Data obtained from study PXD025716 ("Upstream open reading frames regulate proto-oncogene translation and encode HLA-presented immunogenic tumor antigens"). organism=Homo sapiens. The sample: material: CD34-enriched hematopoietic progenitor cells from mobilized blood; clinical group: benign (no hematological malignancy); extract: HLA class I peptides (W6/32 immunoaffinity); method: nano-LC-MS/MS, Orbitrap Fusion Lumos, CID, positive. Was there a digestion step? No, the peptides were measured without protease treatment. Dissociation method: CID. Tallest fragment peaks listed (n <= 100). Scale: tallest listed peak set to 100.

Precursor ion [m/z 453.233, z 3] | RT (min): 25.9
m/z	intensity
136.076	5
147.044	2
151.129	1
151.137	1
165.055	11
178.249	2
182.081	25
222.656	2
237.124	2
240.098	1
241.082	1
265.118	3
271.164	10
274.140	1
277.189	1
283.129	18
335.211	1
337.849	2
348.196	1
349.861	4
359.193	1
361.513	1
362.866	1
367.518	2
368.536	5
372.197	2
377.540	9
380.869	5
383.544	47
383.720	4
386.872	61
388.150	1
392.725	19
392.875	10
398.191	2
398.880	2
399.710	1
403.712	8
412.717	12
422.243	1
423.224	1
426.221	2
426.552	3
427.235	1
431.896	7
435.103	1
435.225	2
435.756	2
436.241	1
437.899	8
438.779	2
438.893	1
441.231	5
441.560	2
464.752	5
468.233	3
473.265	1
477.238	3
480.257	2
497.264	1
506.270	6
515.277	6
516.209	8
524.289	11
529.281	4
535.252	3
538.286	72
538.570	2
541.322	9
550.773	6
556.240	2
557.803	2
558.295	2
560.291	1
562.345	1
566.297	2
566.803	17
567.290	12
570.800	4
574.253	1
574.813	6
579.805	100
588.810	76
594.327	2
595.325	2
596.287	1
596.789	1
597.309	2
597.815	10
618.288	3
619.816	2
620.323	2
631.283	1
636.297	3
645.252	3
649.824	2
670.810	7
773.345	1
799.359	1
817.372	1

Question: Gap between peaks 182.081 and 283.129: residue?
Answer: A residue mass of 101.048, that of threonine (T), matches the observed gap of 101.048.

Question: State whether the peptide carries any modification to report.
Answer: No, there is none to report.

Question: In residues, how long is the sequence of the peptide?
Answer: The peptide has 11 residues.

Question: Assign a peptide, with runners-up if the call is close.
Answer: RRLDKDSGFTY (confident, 99%)

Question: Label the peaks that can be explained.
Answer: 182.081 = y1; 283.129 = y2; 574.253 = y5; 817.372 = y7; 541.322 = b4; 271.164 = b4²⁺; 335.211 = b5²⁺; 392.725 = b6²⁺; 436.241 = b7²⁺; 464.752 = b8²⁺; 538.286 = b9²⁺; 588.810 = b10²⁺; 265.118 = y2-H2O; 556.240 = y5-H2O; 799.359 = y7-H2O; 524.289 = b4-NH3; 383.720 = b6-H2O²⁺; 427.235 = b7-H2O²⁺; 529.281 = b9-H2O²⁺; 579.805 = b10-H2O²⁺; 136.076 = Y immonium